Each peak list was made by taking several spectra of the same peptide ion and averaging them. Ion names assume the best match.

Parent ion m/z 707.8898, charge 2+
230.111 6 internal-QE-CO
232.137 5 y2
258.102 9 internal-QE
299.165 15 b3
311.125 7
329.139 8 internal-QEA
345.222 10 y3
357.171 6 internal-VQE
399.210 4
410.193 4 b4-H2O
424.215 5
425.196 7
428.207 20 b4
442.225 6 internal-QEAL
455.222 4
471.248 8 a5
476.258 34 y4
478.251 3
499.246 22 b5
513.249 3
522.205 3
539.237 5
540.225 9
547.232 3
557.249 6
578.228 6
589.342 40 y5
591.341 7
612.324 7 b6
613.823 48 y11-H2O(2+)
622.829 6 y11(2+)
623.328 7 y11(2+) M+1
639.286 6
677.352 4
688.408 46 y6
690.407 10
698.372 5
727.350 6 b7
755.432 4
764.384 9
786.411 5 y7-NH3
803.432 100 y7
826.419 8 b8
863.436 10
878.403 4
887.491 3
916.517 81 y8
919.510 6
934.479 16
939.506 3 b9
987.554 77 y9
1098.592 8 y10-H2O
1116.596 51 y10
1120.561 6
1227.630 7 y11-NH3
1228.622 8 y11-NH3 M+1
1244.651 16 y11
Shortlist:
1. AVQEALDVLMLGR, probability 0.99
Mods: none
Elemental formula: C61H107N17O19S
Calculated mass: 1413.7650 Da
Share of listed intensity explained: 81%
Residues whose order the peaks leave open: A1-V2, G12-R13

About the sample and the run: Species sampled: Zea mays. Fragmentation = CID.